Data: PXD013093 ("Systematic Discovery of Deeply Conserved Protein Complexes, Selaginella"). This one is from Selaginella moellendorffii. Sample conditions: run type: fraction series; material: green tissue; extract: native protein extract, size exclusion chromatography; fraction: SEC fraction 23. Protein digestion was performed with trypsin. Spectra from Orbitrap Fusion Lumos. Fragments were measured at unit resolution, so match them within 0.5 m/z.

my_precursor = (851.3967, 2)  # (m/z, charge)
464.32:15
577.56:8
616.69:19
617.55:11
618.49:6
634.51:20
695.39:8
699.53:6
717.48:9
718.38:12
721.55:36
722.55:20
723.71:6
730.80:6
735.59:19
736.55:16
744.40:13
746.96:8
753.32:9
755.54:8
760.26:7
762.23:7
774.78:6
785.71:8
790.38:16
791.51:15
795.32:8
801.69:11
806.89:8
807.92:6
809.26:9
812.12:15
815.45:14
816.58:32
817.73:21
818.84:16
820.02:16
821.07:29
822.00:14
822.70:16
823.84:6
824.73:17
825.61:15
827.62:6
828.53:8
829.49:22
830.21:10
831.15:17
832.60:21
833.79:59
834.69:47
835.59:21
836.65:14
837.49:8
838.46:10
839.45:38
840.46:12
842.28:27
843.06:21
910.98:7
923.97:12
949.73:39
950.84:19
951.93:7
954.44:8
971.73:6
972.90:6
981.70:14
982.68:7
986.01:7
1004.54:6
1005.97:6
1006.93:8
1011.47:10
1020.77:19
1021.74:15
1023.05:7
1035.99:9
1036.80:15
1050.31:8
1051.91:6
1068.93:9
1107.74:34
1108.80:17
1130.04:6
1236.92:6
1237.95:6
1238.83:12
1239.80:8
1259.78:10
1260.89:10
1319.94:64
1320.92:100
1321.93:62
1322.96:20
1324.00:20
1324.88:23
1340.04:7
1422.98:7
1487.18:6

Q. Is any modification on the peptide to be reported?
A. Modifications to report: none.

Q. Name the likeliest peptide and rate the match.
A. NTYSESAVESGLTTDK
Chance of being right: 0.99
Other contenders: none in contention

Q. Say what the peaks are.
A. 464.32 (y4) | 634.51 (y6) | 721.55 (y7) | 949.73 (y9) | 1020.77 (y10) | 1107.74 (y11) | 1236.92 (y12) | 981.70 (b9) | 1238.83 (b12) | 832.60 (y8-H2O) | 722.55 (y7 isotope) | 950.84 (y9 isotope) | 982.68 (b9 isotope) | 1021.74 (y10 isotope) | 1108.80 (y11 isotope) | 1237.95 (y12 isotope) | 1239.80 (b12 isotope)

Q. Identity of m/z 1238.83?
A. What appears at m/z 1238.83 is b12, namely the first 12 residues (NTYSESAVESGL), charge 1+.